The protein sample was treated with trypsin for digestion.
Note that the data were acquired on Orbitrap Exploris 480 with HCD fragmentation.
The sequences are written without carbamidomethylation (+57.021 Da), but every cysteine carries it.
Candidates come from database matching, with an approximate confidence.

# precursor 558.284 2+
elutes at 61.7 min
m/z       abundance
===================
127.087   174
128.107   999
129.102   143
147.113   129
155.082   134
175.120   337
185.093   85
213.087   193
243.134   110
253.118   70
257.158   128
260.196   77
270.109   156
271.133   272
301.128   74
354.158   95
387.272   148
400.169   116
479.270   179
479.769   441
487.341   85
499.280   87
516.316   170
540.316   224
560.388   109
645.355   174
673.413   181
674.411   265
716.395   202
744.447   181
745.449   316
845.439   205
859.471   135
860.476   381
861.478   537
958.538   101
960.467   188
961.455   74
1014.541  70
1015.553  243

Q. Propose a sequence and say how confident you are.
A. [+42.0106]-LDEAEANALK (0.85)

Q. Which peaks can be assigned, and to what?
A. 128.11 -> a1+ | 129.10 -> y1-H2O+ | 147.11 -> y1+ | 243.13 -> a2+ | 253.12 -> b2-H2O+ | 260.20 -> y2+ | 271.13 -> b2+ | 400.17 -> b3+ | 516.32 -> y5+ | 645.36 -> y6+ | 716.40 -> y7+ | 845.44 -> y8+ | 960.47 -> y9+

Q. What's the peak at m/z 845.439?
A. The ion y8+ accounts for m/z 845.439: the last 8 residues (EAEANALK), charge 1+.

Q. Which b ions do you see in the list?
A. b2 and b3.

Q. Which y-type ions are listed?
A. y1, y2, y5, y6, y7, y8 and y9.